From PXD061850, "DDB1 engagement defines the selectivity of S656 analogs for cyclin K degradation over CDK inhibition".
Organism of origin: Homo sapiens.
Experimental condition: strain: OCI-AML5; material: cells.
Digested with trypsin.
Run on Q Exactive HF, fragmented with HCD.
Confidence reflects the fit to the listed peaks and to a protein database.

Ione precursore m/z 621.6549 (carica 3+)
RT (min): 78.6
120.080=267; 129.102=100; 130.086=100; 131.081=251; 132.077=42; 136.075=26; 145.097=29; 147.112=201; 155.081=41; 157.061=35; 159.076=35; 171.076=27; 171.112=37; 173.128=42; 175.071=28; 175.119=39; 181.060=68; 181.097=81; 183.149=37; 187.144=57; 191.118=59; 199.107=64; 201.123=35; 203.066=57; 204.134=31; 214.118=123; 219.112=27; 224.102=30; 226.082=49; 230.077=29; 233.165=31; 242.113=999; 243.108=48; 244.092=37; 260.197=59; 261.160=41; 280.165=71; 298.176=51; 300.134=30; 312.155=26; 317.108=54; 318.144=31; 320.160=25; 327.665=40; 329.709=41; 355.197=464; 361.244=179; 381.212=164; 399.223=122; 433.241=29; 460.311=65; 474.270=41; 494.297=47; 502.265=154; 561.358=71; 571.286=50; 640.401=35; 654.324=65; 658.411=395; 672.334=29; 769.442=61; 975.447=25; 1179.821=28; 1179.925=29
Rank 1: (+26)-SQIFSTASDNQPTVTIK - good, 90%
Theoretical neutral mass: 1861.9422 Da
Cleavages seen: 9 of 16
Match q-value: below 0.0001
Protein match: Endoplasmic reticulum chaperone BiP (HSPA5, P11021)
Position in protein: 448-464
Residues whose order the peaks leave open: S1-Q2, S5-Q11
Identified fragments: y1 +K at 147.112, y2 +I at 260.197, y3 +T at 361.244, y4 +V at 460.311, y5 +T at 561.358, y6 +P at 658.411, y6 2+ at 329.709, b2 +(+26)-SQ at 242.113, b3 +I at 355.197, b4 +F at 502.265, y1-H2O at 129.102, y1-NH3 at 130.086, y6-H2O at 640.401, y7-NH3 at 769.442, b2-H2O at 224.102, b5-H2O at 571.286, b6-H2O at 672.334, a2 at 214.118, a4 at 474.270, AS-CO internal at 131.081, AS internal at 159.076, PT-CO internal at 171.112, TV-CO internal at 173.128, SD-CO internal at 175.071, PT-H2O internal at 181.097, PT internal at 199.107, TV internal at 201.123, SD internal at 203.066, DN internal at 230.077, IF-CO internal at 233.165, NQ internal at 243.108, IF internal at 261.160, PTV-H2O internal at 280.165, PTV internal at 298.176, SDN internal at 317.108, PTVT internal at 399.223, imm. F at 120.080